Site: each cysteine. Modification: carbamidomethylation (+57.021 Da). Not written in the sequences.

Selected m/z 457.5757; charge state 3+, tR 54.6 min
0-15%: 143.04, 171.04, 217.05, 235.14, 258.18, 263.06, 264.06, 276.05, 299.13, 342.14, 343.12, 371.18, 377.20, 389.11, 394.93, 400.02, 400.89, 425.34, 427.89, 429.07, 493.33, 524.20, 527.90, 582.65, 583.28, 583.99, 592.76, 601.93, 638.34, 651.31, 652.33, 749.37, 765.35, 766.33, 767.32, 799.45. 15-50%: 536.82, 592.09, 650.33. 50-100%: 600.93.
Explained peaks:
ion	m/z
y10++	600.93
y10-H2O++	592.09
y9++	536.82
y11++	650.33
y10+++	400.89
y10-H2O+++	394.93
y7++	427.89
b2	171.04
a2	143.04
y8++	493.33
y9-H2O++	527.90
Call: AVQSMIEHTLNK [99%]
Modified residues: none; Formula: C58H99N17O19S; Monoisotopic mass: 1369.7024 Da; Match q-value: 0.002; From protein: Chaperone protein DnaK (dnaK, Q49539); Position in protein: 320-331; Species: Mesomycoplasma hyopneumoniae

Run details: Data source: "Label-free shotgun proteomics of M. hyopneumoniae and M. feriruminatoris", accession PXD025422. The study covers Mesomycoplasma hyopneumoniae 232 and Mycoplasma feriruminatoris. Conditions of this sample: strain: 232; material: cells; medium: Hayflick medium without glucose with 0.5% sodium pyruvate; time: 48 h growth. Digestion was done with trypsin. Instrument and fragmentation method: LTQ Orbitrap Velos, CID. Expect fragment mass errors of up to 0.5 m/z.